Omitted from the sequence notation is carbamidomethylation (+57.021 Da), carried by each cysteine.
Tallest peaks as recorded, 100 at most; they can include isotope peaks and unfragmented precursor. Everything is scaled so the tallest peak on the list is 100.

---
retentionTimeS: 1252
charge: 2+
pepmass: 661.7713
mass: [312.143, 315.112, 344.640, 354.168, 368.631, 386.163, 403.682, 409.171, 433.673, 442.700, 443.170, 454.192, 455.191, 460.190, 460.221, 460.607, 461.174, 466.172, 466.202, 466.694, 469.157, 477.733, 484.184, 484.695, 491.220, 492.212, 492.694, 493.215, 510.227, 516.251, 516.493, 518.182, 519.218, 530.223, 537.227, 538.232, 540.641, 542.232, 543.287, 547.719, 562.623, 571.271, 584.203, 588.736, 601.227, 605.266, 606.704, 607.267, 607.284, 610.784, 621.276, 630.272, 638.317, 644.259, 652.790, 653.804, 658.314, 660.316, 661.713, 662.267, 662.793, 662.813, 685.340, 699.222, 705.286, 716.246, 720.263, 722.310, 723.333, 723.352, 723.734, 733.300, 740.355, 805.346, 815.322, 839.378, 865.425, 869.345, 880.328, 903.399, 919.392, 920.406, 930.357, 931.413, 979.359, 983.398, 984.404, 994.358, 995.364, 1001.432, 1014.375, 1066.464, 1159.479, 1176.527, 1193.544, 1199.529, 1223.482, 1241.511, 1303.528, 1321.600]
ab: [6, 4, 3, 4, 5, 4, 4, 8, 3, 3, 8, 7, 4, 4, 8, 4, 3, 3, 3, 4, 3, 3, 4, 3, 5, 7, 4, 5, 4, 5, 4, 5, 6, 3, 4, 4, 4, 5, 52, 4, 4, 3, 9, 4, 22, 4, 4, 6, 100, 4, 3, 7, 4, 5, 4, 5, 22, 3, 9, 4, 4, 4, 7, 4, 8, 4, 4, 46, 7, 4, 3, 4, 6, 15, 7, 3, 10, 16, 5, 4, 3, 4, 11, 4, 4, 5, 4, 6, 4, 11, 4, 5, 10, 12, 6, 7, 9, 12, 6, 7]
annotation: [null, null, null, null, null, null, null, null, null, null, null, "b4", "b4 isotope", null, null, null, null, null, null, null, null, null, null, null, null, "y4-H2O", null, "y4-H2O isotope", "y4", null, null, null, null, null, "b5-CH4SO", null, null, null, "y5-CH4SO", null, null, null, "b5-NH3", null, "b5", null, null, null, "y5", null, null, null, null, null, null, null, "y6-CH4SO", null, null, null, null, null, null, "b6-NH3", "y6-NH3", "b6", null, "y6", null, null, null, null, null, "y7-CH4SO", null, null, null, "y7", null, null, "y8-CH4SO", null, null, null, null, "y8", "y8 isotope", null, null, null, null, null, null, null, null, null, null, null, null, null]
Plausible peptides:
#1 (-17.03)-QEVNM(+15.99)DPM(+15.99)STR - very strong, 99%
Monoisotopic mass: 1321.5279 Da
Mass error: +0.1 ppm
Intensity explained: 45%
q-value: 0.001
Observed mass: 1321.528 Da

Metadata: The protein sample was treated with trypsin for digestion. Spectrometer: timsTOF Pro.